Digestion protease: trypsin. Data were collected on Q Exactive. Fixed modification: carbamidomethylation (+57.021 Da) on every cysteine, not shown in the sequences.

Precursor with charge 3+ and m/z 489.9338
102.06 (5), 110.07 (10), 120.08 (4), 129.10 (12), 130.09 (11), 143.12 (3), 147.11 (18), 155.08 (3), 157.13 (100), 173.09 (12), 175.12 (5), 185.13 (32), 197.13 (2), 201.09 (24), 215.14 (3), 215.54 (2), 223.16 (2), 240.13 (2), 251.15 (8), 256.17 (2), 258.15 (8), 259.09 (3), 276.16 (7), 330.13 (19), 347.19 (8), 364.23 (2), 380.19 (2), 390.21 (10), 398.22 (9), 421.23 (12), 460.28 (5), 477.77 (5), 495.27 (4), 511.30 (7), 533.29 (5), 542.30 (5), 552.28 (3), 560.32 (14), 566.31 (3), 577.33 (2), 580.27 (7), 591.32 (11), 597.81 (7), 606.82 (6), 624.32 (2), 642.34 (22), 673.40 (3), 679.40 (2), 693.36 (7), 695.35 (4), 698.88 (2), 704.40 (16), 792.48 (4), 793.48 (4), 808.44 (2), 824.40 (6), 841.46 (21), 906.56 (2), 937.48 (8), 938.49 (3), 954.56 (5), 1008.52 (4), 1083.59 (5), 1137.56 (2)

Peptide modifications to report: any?
No, nothing to report.

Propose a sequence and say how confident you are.
ALAEEIHLMLAEK
Conf.: very strong, 99%
Lower-ranked matches: none in contention

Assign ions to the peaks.
y1: 147.11
y2: 276.16
y3: 347.19
y4: 460.28
y5: 591.32
y6: 704.40
y7: 841.46
y7²⁺: 421.23
y8²⁺: 477.77
y9: 1083.59
y9²⁺: 542.30
y10²⁺: 606.82
y11²⁺: 642.34
y12²⁺: 698.88
b2: 185.13
b3: 256.17
b9: 1008.52
y1-H2O: 129.10
y1-NH3: 130.09
y2-H2O: 258.15
y9-H2O²⁺: 533.29
y10-H2O²⁺: 597.81
a2: 157.13
internal AE-CO: 173.09
internal AE: 201.09
internal IH-CO: 223.16
internal IH: 251.15
internal EE: 259.09
internal AEE: 330.13
internal IHL: 364.23
internal EIH: 380.19
internal IHLM: 495.27
imm(E): 102.06
imm(H): 110.07
Further peaks fit a co-eluting peptide: FIHIPIALAVSQR/3 at m/z 488.96, with y1 175.12, y3 390.21, b3 398.22, b4 511.30, y5 560.32, y6 673.40, b7 792.48